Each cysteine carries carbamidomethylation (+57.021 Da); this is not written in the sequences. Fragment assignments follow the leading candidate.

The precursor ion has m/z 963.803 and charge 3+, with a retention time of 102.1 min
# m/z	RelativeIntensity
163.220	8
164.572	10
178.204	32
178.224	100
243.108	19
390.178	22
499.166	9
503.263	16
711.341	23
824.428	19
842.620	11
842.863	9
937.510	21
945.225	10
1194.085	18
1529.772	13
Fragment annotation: 243.11 -> b2+, 390.18 -> b3+, 503.26 -> b4+, 711.34 -> y7+, 824.43 -> y8+, 937.51 -> y9+, 1194.09 -> y20++
Best candidate: NQFIPCMDK(gg)LFDESILIGSGYTAR
ID confidence: 90%
Theoretical neutral mass: 2888.3837 Da
Explained intensity: 41%
Bonds covered: 6 of 23
From protein: Transformation/transcription domain-associated protein (TRRAP, Q9Y4A5)
Residues: 345-368
Species: Homo sapiens
Observed mass: 2888.387 Da
Order not shown by the fragments: N1-Q2, P5-I15, G18-R24

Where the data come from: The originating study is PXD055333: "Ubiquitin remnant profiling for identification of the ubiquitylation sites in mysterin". Material from Homo sapiens was analysed. The sample was digested using trypsin. MS2 spectra: HCD, acquired on Orbitrap Fusion Lumos.